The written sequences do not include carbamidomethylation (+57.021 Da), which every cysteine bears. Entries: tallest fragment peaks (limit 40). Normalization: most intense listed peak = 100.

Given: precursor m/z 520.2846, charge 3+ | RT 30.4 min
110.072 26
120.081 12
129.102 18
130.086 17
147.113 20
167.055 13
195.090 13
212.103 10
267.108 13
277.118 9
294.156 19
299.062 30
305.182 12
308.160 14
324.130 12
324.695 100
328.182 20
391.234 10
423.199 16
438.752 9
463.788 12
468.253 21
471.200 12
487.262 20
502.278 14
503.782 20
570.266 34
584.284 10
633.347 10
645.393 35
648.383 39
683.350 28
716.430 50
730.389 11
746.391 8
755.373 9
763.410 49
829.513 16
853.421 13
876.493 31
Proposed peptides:
1) VGHEFILDTRPFK - secure, 99%
Modified residues: none | Precursor error: +1.0 ppm | Bond coverage: 10 of 12 | From protein: Glycine dehydrogenase (decarboxylating), mitochondrial (GLDC, P23378) | Organism: Homo sapiens
Fragment assignments:
110.072 26 Imm-H
120.081 12 Imm-F
129.102 18 a(2)
130.086 17 y(1)-NH3
147.113 20 y(1)
167.055 13 ?
195.090 13 ?
212.103 10 b(4)^2+
267.108 13 int HE
277.118 9 int EF
294.156 19 b(3)
299.062 30 ?
305.182 12 ?
308.160 14 ?
324.130 12 int GHE
324.695 100 y(5)^2+
328.182 20 ?
391.234 10 y(3)
423.199 16 b(4)
438.752 9 y(7)^2+
463.788 12 ?
468.253 21 y(11)^3+
471.200 12 int GHEF
487.262 20 y(12)^3+
502.278 14 int TRPF
503.782 20 ?
570.266 34 b(5)
584.284 10 ?
633.347 10 ?
645.393 35 ?
648.383 39 y(5)
683.350 28 b(6)
716.430 50 ?
730.389 11 y(12)^2+
746.391 8 ?
755.373 9 ?
763.410 49 y(6)
829.513 16 ?
853.421 13 ?
876.493 31 y(7)

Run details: In terms of species, the sample is from Homo sapiens. Conditions of this sample: run type: fraction series; strain: Hep3B; material: cells; health: hepatocellular carcinoma; method: Q Exactive, data-dependent LC-MS/MS; fraction: fraction 12. MS/MS fragmentation: HCD.